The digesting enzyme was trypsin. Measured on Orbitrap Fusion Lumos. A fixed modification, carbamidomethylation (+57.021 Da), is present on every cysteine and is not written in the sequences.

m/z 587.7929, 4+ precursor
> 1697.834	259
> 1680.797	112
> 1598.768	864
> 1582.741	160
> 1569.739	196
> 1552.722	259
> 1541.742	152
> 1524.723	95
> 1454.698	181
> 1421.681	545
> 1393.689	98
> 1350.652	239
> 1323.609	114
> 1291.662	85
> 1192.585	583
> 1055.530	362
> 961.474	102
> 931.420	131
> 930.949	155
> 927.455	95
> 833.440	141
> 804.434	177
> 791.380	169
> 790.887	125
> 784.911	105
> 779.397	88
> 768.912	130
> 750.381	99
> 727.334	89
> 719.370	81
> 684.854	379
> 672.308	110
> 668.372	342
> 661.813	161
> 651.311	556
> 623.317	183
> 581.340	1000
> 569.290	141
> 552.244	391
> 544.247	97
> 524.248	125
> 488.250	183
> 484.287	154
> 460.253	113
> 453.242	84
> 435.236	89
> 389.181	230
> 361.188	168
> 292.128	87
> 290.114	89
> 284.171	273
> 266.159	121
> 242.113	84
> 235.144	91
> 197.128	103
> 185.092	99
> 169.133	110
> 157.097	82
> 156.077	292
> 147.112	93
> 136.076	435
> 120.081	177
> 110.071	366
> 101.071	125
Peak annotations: y_1 +K (147.112) | y_2 +H (284.171) | y_4 +SL (484.287) | y_5 +P (581.340) | y_6 +S (668.372) | y_10 (1055.530) | y_11 +H (1192.585) | y_12 +V (1291.662) | y_14 +SY (1541.742) | y_15 +G (1598.768) | y_16 +V (1697.834) | y_17++ +Y (930.949) | b_2 +VP (197.128) | b_5 +SGF (488.250) | b_6 +Y (651.311) | b_7 +V (750.381) | b_13 (1350.652) | b_14 +A (1421.681) | b_15 +M (1552.722) | y_2-H2O (266.159) | y_7-NH3 (779.397) | y_14-NH3 (1524.723) | y_15-H2O++ (790.887) | y_15-NH3++ (791.380) | a_2 (169.133) | a_5 (460.253) | a_6 (623.317) | a_14 (1393.689) | internal VG (157.097) | internal PS (185.092) | internal PSG (242.113) | internal SGF (292.128) | internal PSGF (389.181) | internal PSLH (435.236) | internal PSGFY (552.244) | immonium Q (101.071) | immonium H (110.071) | immonium F (120.081) | immonium Y (136.076)
Ranked matches: {"VPSGFYVGSYVHGAMQSPSLHK": "99%"}
Molecular formula: C107H158N28O30S
Calculated monoisotopic mass: 2347.1419 Da
Mass error: +0.2 ppm
Bond coverage: 16 of 21
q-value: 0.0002
Observed mass: 2347.142 Da